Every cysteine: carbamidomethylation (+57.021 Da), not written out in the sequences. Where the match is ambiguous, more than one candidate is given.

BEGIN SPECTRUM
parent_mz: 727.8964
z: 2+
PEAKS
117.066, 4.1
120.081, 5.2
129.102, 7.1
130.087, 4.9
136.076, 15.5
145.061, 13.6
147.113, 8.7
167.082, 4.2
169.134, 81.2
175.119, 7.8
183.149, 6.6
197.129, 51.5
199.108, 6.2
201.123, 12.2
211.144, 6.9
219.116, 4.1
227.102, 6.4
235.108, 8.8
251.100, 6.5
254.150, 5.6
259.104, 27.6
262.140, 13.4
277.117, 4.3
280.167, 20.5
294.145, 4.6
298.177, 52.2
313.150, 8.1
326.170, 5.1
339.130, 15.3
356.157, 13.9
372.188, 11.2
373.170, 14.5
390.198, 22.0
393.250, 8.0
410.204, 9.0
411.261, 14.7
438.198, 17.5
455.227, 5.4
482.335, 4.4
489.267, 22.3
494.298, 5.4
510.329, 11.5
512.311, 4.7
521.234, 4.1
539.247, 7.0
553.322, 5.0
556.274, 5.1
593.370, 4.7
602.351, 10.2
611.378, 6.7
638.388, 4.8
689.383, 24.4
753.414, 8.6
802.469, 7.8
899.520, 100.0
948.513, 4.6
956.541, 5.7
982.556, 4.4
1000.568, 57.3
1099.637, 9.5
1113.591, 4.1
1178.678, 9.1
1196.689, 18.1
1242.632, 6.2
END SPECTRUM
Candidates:
* SGNPVTPLSLVQDK (firm)
Mods: none
Theoretical neutral mass: 1453.7777 Da
Explained intensity: 82%
Backbone bonds with an ion: 12 of 13
Observed mass: 1453.778 Da
Assigned peaks: 147.11 [y1], 262.14 [y2], 390.20 [y3], 489.27 [y4], 602.35 [y5], 689.38 [y6], 802.47 [y7], 899.52 [y8], 1000.57 [y9], 1099.64 [y10], 1196.69 [y11], 145.06 [b2], 259.10 [b3], 356.16 [b4], 455.23 [b5], 556.27 [b6], 129.10 [y1-H2O], 130.09 [y1-NH3], 372.19 [y3-H2O], 373.17 [y3-NH3], 982.56 [y9-H2O], 1178.68 [y11-H2O], 339.13 [b4-NH3], 438.20 [b5-NH3], 539.25 [b6-NH3], 948.51 [b10-H2O], 117.07 [a2], 169.13 [internal PV-CO], 183.15 [internal PL-CO], 197.13 [internal PV], 199.11 [internal TP], 201.12 [internal VT], 211.14 [internal PL], 280.17 [internal PVT-H2O], 298.18 [internal PVT], 411.26 [internal VTPL], 510.33 [internal PLSLV], 638.39 [internal PLSLVQ]

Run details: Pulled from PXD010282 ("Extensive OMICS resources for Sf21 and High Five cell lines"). Organisms in this study: Spodoptera frugiperda and Trichoplusia ni. Sample conditions: strain: Sf21; material: cells; extract: tryptic peptides, high pH reversed-phase prefractionated; method: MaxQuant Andromeda peak list, HCD FTMS. The proteins underwent trypsin digestion. The software merged each recognised isotope cluster into one peak at charge 1.